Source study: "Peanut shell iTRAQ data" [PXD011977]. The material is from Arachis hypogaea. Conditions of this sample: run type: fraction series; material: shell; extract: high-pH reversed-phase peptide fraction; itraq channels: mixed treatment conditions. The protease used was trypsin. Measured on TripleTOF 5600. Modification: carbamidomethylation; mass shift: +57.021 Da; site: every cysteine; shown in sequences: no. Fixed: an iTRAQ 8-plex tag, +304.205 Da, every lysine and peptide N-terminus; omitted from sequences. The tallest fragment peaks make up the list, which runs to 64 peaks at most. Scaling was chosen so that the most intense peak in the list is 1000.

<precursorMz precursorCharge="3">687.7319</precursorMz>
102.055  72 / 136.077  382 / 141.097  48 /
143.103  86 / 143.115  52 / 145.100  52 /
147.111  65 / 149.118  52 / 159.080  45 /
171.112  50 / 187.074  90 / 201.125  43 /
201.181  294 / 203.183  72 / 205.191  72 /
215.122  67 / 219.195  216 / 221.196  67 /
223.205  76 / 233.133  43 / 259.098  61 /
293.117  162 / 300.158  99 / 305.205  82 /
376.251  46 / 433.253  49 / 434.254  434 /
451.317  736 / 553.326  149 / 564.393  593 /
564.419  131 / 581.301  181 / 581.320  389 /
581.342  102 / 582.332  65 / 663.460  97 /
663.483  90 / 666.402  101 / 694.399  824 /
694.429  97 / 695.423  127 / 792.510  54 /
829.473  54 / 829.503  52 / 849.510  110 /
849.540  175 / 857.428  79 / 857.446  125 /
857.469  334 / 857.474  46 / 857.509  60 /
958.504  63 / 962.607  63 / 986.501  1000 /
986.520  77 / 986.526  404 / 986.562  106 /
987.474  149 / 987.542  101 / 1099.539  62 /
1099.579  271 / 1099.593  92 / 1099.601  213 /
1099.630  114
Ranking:
* EFLYEILGEVIK | almost certain
Mods: only the fixed ones; Formula: C84[13C]14H157N19[15N]2O26; Explained intensity: 46%; Bond coverage: 11 of 11; Precursor neutral mass: 2060.174 Da; Residues whose order the peaks leave open: none
Assignments: 102.06: immonium E, 136.08: immonium Y, 171.11: internal LG, 434.25: b1, 451.32: y1, 553.33: a2, 564.39: y2, 581.32: b2, 663.46: y3, 666.40: a3, 694.40: b3, 792.51: y4, 829.47: a4, 849.54: y5, 857.47: b4, 962.61: y6, 986.52: b5, 1099.60: b6